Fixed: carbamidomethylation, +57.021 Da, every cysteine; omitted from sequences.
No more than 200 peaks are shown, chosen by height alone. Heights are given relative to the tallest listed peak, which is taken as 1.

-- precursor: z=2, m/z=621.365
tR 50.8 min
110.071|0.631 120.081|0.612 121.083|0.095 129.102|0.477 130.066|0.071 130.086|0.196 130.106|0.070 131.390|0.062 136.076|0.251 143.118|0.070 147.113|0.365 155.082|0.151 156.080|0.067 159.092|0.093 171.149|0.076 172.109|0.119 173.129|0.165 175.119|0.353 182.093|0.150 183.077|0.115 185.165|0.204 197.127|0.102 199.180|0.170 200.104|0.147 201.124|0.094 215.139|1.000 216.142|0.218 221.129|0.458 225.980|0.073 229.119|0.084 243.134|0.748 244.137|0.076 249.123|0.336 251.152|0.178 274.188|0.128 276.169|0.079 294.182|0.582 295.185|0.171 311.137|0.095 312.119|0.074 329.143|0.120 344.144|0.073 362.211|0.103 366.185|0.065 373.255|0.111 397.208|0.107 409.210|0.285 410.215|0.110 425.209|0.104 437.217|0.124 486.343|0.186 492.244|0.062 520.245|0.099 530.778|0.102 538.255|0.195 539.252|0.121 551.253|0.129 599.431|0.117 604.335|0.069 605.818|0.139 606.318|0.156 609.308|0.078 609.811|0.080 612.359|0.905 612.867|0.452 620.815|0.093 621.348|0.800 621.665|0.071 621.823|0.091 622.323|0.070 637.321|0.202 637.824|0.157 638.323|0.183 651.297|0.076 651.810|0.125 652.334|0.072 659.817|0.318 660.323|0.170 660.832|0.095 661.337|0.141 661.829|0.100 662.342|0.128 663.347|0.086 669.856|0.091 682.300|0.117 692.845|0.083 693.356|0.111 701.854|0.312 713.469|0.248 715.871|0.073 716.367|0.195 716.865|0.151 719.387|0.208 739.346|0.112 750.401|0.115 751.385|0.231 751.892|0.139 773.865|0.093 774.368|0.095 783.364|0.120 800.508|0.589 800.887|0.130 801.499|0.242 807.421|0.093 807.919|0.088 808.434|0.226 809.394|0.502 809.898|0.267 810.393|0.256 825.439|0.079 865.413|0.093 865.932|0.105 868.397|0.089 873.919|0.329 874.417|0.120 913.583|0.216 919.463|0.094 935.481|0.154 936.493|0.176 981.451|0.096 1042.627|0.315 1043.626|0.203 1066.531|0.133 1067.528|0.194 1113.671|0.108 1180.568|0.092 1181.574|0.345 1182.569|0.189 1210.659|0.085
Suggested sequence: QAELSNLLVVR (prob. 0.99)
Mods: none | Formula: C54H96N16O17 | Calculated monoisotopic mass: 1240.7139 Da | Share of listed intensity explained: 18% | Bond coverage: 10 of 10 | Observed mass: 1240.715 Da | Order not shown by the fragments: none
What each peak is:
prec-H2O++ 612.359
y7 800.508
y1 175.119
y9 1042.627
y6 713.469
y8 913.583
y9 M+1 1043.626
y4 486.343
b2-H2O 182.093
b2 200.104
y2 274.188
b3 329.143
a2 172.109
y5 599.431
b2-NH3 183.077
y3 373.255
y10 1113.671
b4-NH3 425.209
b3-H2O 311.137
b3-NH3 312.119
Likely also present: LEADLHNMQGLVEDFK, 3+, precursor 620.30. Ions: y1 147.113, b2 243.134, y2 294.182, y3 409.210, y4 538.255, y5 637.321, y6 750.401, y8 935.481, y9 1066.531, y10 1180.568

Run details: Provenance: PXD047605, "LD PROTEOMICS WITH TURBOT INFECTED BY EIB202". Derived from Scophthalmus maximus. Sample details: material: liver lipid droplets; time: 48 hours post-injection; treatment: PBS injection (control). The peptides result from digestion with trypsin. Mass spectrometer: Q Exactive HF. Fragmentation method: HCD.